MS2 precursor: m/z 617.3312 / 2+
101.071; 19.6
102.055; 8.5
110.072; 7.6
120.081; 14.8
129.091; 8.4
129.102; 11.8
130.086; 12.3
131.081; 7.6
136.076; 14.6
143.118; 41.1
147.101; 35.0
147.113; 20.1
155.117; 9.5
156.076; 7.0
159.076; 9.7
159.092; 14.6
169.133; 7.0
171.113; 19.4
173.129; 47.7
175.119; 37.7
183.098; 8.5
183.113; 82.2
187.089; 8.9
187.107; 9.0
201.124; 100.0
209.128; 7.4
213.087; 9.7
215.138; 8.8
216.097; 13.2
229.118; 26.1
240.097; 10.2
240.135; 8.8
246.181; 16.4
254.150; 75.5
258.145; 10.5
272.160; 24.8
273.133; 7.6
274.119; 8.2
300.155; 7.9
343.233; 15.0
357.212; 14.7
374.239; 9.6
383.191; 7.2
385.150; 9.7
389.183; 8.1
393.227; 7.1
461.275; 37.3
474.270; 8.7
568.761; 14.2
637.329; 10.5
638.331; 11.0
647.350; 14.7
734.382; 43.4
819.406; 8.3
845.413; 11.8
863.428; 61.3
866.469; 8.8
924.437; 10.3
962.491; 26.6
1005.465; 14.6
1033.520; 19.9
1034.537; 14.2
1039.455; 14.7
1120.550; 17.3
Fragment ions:
mz,ion
201.124,b2
183.113,b2-H2O
254.150,b3-H2O
863.428,y7
173.129,a2
734.382,y6
143.118,int(AV-CO)
461.275,y4
962.491,y8
229.118,int(VE)
272.160,b3
147.113,y1
1033.520,y9
101.071,immonium Q
171.113,int(AV)
1120.550,y10
246.181,y2
357.212,y3-NH3
647.350,y5
159.092,immonium W
216.097,int(SQ)
130.086,y1-NH3
129.102,y1-H2O
845.413,y7-H2O
258.145,int(SAV)
159.076,int(SA)
374.239,y3
240.135,int(SAV-H2O)
102.055,immonium E
274.119,int(SW)
300.155,int(AVE)
131.081,int(SA-CO)
Candidates: {"LSAVESWSQVK": 0.99}
Molecular formula: C55H88N14O18
Monoisotopic mass: 1232.6401 Da
Matched intensity: 69%
Backbone bonds with an ion: 10 of 10
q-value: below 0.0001
Protein match: Heterokaryon incompatibility domain-containing protein (CHLRE_05g245500v5, A0A2K3DS71)
Location: 510-520
Taxon: Chlamydomonas reinhardtii
Observed mass: 1232.648 Da
Order not shown by the fragments: none

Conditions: Species: Chlamydomonas reinhardtii. Recorded for this sample: strain: 21gr (CC-1690, mt+); genotype: wild type; material: cilia. Proteins were subjected to digestion with trypsin. For these measurements the instrument was Q Exactive HF and fragmentation was done by HCD.